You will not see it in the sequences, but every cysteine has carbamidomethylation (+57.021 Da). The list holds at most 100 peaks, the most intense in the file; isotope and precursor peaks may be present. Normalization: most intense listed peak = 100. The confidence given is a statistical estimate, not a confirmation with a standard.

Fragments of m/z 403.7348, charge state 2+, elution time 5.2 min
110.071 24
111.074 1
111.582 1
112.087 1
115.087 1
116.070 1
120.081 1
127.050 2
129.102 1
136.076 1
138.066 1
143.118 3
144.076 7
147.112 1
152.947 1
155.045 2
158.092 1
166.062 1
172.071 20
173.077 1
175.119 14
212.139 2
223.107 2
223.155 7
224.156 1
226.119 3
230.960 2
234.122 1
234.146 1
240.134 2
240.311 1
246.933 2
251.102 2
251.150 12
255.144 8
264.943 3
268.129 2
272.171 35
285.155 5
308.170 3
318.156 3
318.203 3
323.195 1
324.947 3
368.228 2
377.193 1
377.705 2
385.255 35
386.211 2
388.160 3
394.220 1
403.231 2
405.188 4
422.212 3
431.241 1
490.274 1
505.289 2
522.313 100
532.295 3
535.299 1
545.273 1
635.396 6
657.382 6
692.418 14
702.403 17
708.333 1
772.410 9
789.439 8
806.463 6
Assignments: 522.31 y4+; 385.26 y3+; 272.17 y2+; 110.07 immonium H; 172.07 b2+; 692.42 y6+; 175.12 y1+; 251.15 int. LH; 255.14 y2-NH3+; 223.16 int. LH-CO; 144.08 a2+; 635.40 y5+; 806.46 precursor+; 285.16 b3+; 308.17 int. GLH; 422.21 b4+; 318.20 y5++; 268.13 b3-NH3+; 505.29 y4-NH3+; 155.05 b2-NH3+; 368.23 y3-NH3+; 158.09 y1-NH3+; 394.22 a4+; 112.09 immonium R-NH3; 111.07 immonium H isotope; 535.30 b5+; 224.16 int. LH-CO isotope; 173.08 b2+ isotope
Candidates, best first:
  NGLHLPR [secure]
Modifications: none
Chemical formula: C35H59N13O9
Calculated mass: 805.4559 Da
Matched intensity: 76%
Measured neutral mass: 805.455 Da

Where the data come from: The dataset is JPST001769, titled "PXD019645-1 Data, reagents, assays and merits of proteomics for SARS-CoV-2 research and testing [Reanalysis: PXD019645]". The protein sample was treated with trypsin for digestion. MS/MS acquired on Orbitrap Fusion Lumos.